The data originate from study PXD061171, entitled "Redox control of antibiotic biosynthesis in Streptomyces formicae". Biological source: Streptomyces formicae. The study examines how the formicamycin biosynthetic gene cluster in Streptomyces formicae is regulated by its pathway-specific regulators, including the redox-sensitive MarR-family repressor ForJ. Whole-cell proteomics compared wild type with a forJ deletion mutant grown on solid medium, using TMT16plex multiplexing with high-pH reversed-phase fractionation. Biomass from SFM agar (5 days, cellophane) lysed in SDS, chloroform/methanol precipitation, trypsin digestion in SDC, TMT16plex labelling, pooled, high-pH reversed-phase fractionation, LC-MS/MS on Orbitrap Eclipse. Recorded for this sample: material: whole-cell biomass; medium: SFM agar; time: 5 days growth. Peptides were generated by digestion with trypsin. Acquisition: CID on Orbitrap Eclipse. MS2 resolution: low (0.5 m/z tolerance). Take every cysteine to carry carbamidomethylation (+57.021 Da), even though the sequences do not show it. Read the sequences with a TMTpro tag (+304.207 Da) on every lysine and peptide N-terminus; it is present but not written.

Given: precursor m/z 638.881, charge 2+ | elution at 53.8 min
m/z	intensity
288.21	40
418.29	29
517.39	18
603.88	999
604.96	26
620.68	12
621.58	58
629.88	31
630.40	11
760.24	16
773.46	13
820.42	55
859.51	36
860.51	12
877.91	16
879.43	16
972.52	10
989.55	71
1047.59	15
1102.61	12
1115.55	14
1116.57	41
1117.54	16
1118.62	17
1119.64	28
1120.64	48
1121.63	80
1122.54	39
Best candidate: LVQQSEIR - probable, 90%
Chemical formula: C49[13C]7H98N14[15N]2O17
Cleavages seen: 5 of 7
Taxon: Streptomyces formicae
Observed mass: 1275.747 Da
Peaks accounted for: y2 288.21, b1 418.29, b2 517.39, precursor-H2O²⁺ 629.88, b4 773.46, y7 859.51, b6-NH3 972.52, b6 989.55, b7 1102.61